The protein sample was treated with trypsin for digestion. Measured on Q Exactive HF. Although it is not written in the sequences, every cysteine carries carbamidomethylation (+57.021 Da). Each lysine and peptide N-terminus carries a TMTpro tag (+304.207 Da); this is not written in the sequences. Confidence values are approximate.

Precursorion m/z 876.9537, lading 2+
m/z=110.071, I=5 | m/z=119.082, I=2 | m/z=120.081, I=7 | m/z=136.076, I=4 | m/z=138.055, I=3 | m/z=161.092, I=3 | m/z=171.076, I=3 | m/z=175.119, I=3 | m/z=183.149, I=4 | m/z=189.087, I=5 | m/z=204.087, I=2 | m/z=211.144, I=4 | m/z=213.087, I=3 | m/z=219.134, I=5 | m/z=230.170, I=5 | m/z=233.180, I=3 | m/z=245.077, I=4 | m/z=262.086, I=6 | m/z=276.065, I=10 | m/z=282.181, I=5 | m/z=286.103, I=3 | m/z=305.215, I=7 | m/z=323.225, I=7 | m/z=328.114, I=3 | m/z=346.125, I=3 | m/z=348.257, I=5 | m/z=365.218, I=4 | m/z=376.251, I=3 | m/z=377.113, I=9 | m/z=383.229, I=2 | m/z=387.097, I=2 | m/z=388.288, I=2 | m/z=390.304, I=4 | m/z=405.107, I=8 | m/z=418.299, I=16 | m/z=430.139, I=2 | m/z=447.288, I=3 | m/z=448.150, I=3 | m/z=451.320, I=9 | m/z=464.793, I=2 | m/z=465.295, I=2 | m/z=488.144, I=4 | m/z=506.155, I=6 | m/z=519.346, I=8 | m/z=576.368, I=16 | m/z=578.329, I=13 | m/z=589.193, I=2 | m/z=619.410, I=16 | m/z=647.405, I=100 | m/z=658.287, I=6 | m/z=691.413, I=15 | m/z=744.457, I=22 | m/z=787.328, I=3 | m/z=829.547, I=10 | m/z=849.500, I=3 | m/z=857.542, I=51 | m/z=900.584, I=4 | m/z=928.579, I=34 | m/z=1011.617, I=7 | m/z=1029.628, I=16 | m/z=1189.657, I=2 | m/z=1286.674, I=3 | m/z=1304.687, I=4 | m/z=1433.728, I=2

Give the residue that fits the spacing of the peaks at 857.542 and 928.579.
The spacing of 71.037 matches alanine (A), whose residue mass is 71.037.

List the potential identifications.
- LTGAPLATCDETSI (confidence 99%)

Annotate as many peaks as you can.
{"b4": 647.405, "b6": 857.542, "b7": 928.579, "b5": 744.457, "a4": 619.410, "b1": 418.299, "b8": 1029.628, "b3": 576.368, "a6": 829.547, "int(CD)": 276.065, "int(TCD)": 377.113, "b2": 519.346, "int(CDE)": 405.107, "whole tag": 305.215, "b8-H2O": 1011.617, "int(TCDE)": 506.155, "int(PLATCD)": 658.287, "int(TC)": 262.086, "int(TS)": 189.087, "y2": 219.134, "int(APL)": 282.181, "b10": 1304.687, "int(DE)": 245.077, "int(PL-CO)": 183.149, "int(PL)": 211.144, "a1": 390.304, "a7": 900.584, "int(DET)": 346.125, "int(TS-H2O)": 171.076, "int(DET-H2O)": 328.114, "b10-H2O": 1286.674, "int(ATCD)": 448.150, "int(TS-CO)": 161.092, "b11": 1433.728, "int(PLAT)": 383.229, "int(CDE-H2O)": 387.097, "b9": 1189.657}